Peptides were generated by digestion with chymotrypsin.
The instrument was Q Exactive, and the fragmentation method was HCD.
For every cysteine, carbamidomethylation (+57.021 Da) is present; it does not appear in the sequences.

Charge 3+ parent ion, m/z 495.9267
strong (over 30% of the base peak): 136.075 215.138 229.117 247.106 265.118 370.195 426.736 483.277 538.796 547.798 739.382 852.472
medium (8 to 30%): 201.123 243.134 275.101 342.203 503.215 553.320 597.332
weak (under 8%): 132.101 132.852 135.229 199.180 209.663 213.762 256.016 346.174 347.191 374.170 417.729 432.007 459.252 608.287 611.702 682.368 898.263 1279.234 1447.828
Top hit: EYVEILGEQRHL
Estimated confidence: 0.99
Alternative assignments: n/a
Elemental formula: C66H104N18O21
Theoretical neutral mass: 1484.7623 Da
Bond coverage: 8 of 11
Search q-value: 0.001
Order not shown by the fragments: E1-Y2, Q9-H11
Peak annotations:
y_1	132.10
Y immonium	136.08
internal-VE-CO	201.12
internal-EI-CO	215.14
internal-VE	229.12
internal-EI	243.13
a_2	265.12
b_2-H2O	275.10
internal-VEI	342.20
y_6^2+	370.20
b_3-H2O	374.17
y_7-H2O^2+	417.73
y_7^2+	426.74
y_8^2+	483.28
b_4-H2O	503.22
y_9-H2O^2+	538.80
y_9^2+	547.80
y_4	553.32
y_10^2+	597.33
y_5	682.37
y_6	739.38
y_7	852.47